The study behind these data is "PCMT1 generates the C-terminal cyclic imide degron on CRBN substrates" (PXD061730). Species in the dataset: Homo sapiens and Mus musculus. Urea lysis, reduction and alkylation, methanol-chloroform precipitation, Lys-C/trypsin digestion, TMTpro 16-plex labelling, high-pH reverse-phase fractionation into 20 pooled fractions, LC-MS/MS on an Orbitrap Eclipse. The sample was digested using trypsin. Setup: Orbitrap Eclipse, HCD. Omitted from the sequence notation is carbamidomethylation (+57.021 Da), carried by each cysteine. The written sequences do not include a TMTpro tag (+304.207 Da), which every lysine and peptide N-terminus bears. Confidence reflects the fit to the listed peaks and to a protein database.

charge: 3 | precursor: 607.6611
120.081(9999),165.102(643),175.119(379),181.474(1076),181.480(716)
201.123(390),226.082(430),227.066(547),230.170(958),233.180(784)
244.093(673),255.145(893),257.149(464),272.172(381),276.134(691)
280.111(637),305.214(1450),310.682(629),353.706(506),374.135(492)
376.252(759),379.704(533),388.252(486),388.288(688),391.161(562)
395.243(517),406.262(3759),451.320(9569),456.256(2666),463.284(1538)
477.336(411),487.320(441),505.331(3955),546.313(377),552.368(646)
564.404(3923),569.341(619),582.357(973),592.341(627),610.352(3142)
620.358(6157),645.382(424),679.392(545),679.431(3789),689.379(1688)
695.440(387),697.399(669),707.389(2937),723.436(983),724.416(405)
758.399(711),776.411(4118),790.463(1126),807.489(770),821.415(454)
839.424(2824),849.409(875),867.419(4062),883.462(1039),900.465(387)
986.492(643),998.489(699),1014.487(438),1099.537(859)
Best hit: TVDSCFQDLK
How sure: firm
PTMs: only the fixed ones
Elemental formula: C67[13C]14H131N15[15N]4O25S
Monoisotopic mass: 1819.9635 Da
Explained intensity: 64%
Cleavages seen: 9 of 9
Precursor neutral mass: 1819.961 Da
Order not shown by the fragments: none
Interpreted peaks: 120.081 F immonium | 244.093 internal QD | 276.134 internal FQ | 305.214 cleaved tag | 391.161 internal FQD | 395.243 y4-H2O++ | 406.262 b1 | 451.320 y1 | 477.336 a2 | 487.320 b2-H2O | 505.331 b2 | 564.404 y2 | 620.358 b3 | 679.392 a4 | 679.431 y3 | 689.379 b4-H2O | 707.389 b4 | 790.463 y4-NH3 | 807.489 y4 | 839.424 a5 | 849.409 b5-H2O | 867.419 b5 | 986.492 a6 | 1014.487 b6